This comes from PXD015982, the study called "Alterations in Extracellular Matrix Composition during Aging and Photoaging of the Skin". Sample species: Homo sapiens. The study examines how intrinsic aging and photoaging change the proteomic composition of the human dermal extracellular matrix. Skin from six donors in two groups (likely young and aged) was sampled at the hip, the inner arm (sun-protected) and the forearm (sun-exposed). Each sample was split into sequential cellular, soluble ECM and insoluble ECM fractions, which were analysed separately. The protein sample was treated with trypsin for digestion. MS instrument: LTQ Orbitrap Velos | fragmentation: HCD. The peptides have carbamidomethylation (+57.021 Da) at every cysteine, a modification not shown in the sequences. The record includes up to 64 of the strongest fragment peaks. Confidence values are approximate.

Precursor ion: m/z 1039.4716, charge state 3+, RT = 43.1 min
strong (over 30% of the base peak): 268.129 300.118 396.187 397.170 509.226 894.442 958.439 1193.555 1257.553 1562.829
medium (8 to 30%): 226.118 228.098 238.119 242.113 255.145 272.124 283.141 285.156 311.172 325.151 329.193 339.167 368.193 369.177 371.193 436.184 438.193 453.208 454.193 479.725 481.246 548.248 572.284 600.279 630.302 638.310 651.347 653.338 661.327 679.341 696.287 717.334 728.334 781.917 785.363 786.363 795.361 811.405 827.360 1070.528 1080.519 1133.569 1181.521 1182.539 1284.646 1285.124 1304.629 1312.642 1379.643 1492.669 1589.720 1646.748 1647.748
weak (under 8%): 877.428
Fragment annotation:
329.193	y_3 +GPR
630.302	y_6 +GPM[+15.9949]
717.334	y_7 +S
958.439	y_10 +P[+15.9949]GA
479.725	y_10++
1257.553	y_13 +P[+15.9949]GE
827.360	y_17++
679.341	b_8
255.145	y_2-NH3
653.338	y_7-CH4SO
894.442	y_10-CH4SO
1193.555	y_13-CH4SO
1492.669	y_16-CH4SO
1589.720	y_17-CH4SO
795.361	y_17-CH4SO++
1646.748	y_18-CH4SO
661.327	b_8-H2O
651.347	a_8
1647.748	y_18-CH4SO isotope
Top candidate: GLP[+15.9949]GPP[+15.9949]GAP[+15.9949]GPQGFQGPP[+15.9949]GEP[+15.9949]GEP[+15.9949]GASGPM[+15.9949]GPR (doubtful)